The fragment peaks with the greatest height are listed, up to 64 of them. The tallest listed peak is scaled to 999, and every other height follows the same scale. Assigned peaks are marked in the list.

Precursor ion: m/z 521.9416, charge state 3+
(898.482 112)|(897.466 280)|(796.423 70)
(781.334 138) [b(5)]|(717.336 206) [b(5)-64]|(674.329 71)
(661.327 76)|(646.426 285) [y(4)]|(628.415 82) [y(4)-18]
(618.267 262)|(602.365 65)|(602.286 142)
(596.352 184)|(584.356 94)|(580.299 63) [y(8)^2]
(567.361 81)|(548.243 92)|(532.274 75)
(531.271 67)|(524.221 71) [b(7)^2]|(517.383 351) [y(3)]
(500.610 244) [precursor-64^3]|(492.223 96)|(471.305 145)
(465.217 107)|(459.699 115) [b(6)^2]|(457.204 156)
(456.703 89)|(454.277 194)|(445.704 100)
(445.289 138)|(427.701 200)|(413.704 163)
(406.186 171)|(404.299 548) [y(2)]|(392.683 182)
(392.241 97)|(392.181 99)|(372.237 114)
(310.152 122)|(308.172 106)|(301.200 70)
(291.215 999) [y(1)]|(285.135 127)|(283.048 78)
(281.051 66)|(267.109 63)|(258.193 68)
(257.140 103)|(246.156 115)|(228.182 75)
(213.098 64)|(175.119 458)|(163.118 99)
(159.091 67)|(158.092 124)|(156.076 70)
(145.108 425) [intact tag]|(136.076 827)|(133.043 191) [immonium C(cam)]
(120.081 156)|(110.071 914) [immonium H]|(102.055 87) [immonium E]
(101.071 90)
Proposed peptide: [iTRAQ4plex]-M[Oxidation]LSC[Carbamidomethyl]EHELLK[iTRAQ4plex]
Posterior probability: 99%
Modified residues: an iTRAQ 4-plex tag on the N-terminus, oxidation on M1, carbamidomethylation on C4 and an iTRAQ 4-plex tag on K10
Calculated monoisotopic mass: 1562.8040 Da
Bonds covered: 6 of 9
Stretches of unproven order: M1-L2, S3-E5

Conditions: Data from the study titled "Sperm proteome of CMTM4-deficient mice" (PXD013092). The origin of the sample is Mus musculus. The proteins underwent trypsin digestion. Spectra were acquired on Q Exactive.